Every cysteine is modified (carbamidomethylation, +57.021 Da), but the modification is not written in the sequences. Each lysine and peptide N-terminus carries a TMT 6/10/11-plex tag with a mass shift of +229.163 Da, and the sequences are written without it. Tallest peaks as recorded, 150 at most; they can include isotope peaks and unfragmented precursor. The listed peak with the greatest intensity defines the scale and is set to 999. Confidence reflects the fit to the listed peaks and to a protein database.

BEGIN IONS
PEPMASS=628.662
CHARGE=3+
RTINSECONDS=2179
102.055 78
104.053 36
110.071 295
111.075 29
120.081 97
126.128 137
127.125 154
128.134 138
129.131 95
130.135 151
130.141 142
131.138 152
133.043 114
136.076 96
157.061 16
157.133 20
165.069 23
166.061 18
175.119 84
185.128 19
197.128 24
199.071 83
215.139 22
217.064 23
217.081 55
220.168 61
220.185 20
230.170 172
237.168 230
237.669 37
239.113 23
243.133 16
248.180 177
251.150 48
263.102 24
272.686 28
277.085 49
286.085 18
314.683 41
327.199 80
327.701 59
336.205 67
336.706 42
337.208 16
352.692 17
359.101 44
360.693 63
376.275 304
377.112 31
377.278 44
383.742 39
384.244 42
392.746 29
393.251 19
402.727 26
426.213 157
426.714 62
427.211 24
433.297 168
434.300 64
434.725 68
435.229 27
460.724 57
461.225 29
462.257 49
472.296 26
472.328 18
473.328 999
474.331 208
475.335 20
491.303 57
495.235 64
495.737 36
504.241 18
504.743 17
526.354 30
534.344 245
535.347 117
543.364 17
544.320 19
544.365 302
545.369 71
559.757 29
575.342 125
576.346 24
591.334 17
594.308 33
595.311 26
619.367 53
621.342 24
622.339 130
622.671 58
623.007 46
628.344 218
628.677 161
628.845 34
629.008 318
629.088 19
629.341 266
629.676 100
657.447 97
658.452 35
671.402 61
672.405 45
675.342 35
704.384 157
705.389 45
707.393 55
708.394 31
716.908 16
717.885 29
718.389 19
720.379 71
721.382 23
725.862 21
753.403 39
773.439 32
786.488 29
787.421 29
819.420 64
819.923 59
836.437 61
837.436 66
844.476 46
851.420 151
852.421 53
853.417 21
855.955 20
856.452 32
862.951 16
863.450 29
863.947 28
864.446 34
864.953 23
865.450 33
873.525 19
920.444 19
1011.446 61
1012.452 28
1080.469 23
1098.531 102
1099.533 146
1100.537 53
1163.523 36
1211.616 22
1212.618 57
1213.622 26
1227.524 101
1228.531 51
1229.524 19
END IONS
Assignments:
  376.28 y1
  473.33 y2
  237.17 y2 2+
  544.37 y3
  272.69 y3 2+
  657.45 y4
  786.49 y5
  873.53 y6
  462.26 b2
  575.34 b3
  704.38 b4
  851.42 b5
  1011.45 b6
  1227.52 b8
  526.35 y3-H2O
  787.42 b5-CH4SO
  1080.47 b7-H2O
  1163.52 b8-CH4SO
  359.10 int(CSE-H2O)
  377.11 int(CSE)
  102.06 immonium E
  104.05 immonium M
  133.04 immonium C(cam)
  230.17 cleaved tag
  126.13 reporter ion
  127.13 reporter ion
  128.13 reporter ion
  129.13 reporter ion
  130.14 reporter ion
  130.14 reporter ion
  131.14 reporter ion
  237.67 y2 2+ isotope
  377.28 y1 isotope
  474.33 y2 isotope
  475.34 y2 2nd isotope
  545.37 y3 isotope
  576.35 b3 isotope
  658.45 y4 isotope
  705.39 b4 isotope
  852.42 b5 isotope
  853.42 b5 2nd isotope
  1012.45 b6 isotope
  1228.53 b8 isotope
  1229.52 b8 2nd isotope
Ranking:
#1 TMLEM[Oxidation]CSEIAPK 98%
Chemical formula: C74[13C]8H140N16[15N]2O25S3 | Intensity explained: 44% | Bonds covered: 10 of 11 | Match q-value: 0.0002 | Organism: Oceanidesulfovibrio marinus | Observed mass: 1882.964 Da | Residues the ladder does not order: T1-M2
Looks chimeric with: YSNLEFDLHTGK/3 at m/z 628.01, with y2 433.30, y3 534.34, b3 594.31, y4 671.40, b4 707.39, b5 836.44, b7 1098.53, b8 1211.62

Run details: Organism of origin: Oceanidesulfovibrio marinus. Experimental condition: run type: fraction series; strain: CS1; material: cells. The protein sample was treated with trypsin for digestion. Setup: Q Exactive Plus, HCD.